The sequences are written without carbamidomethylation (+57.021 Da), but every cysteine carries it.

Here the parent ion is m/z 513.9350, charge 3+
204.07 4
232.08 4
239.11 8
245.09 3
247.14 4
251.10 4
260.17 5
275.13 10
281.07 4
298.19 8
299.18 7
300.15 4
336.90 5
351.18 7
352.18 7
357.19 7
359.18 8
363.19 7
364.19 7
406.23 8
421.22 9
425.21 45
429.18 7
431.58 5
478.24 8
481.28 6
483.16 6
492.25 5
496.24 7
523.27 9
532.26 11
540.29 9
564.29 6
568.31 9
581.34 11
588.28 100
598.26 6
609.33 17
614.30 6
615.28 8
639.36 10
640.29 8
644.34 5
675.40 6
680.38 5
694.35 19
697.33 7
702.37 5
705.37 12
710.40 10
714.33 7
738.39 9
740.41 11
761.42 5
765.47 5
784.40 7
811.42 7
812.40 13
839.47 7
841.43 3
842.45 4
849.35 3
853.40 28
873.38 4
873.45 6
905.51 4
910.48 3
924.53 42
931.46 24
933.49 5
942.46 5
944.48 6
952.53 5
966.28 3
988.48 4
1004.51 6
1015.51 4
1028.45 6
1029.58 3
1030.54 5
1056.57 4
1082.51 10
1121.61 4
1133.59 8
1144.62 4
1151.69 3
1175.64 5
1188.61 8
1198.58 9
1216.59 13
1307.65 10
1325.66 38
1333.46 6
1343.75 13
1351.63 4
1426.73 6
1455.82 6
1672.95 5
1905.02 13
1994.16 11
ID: LTHSGIFT(-18.01)LYSYR [85%]
Mods: dehydration on T8 | Elemental formula: C73H106N18O19 | Precursor error: -3.2 ppm | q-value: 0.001 | Source protein: Presequence protease, mitochondrial (Pitrm1, Q8K411) | Protein positions: 911-923 | Organism: Mus musculus | Order taken from the database: L1-T2, S4-I6, T8-L9, S11-R13
Fragment matches: 425.21 y3 | 588.28 y4 | 784.40 y6 | 931.46 y7 | 1188.61 y10 | 1325.66 y11 | 609.33 b6 | 952.53 b9 | 1307.65 y11-H2O | 421.22 b4-H2O | 478.24 b5-H2O | 738.39 b7-H2O | 581.34 a6 | 924.53 a9

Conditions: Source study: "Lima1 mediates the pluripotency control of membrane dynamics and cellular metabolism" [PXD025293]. Species: Mus musculus. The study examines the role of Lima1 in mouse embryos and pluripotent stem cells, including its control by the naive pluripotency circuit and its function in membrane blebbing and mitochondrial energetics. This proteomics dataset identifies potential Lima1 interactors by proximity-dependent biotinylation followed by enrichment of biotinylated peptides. Recorded for this sample: treatment: proximity-dependent biotinylation of Lima1 interactors; extract: anti-biotin antibody enrichment of biotinylated peptides. The protein sample was treated with trypsin for digestion. Spectra were acquired on timsTOF Pro. Multiply charged fragments may be listed at their singly charged m/z, since the data were charge-deconvoluted.